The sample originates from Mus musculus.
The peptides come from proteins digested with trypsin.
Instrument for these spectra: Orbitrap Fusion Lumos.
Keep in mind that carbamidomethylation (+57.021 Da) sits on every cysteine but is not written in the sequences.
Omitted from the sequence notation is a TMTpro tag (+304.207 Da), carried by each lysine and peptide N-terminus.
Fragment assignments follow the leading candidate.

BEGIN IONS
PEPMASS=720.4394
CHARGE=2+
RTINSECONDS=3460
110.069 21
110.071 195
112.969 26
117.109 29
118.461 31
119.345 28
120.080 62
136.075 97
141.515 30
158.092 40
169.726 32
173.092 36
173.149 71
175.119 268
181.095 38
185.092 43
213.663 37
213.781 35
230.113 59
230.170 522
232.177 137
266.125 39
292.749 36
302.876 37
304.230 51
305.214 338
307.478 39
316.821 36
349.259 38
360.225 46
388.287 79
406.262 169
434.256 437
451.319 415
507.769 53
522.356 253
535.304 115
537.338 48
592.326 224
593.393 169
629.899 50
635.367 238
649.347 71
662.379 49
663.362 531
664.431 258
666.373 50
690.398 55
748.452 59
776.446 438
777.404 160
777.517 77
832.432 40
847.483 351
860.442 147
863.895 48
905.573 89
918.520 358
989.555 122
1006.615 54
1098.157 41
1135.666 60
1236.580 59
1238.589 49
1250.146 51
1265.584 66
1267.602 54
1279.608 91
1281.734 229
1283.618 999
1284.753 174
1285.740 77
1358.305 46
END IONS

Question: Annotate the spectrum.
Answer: int(TGA) 230.113 | cleaved tag 305.214 | a1+ 406.262 | b1+ 434.256 | y1+ 451.319 | y2+ 522.356 | b2+ 535.304 | b3+ 592.326 | y3+ 593.393 | a4+ 635.367 | b4+ 663.362 | y4+ 664.431 | a5+ 748.452 | b5+ 776.446 | y5+ 777.517 | b6+ 847.483 | y7+ 905.573 | b7+ 918.520 | b8+ 989.555 | y8+ 1006.615

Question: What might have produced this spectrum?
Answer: ETGALAAAK (prob. 0.99)

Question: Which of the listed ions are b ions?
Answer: b1, b2, b3, b4, b5, b6, b7 and b8.

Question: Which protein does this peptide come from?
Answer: Serine/threonine-protein kinase 10 (Stk10, O55098), residues 57 to 65.

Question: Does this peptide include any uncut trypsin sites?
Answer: Missed cleavages: none.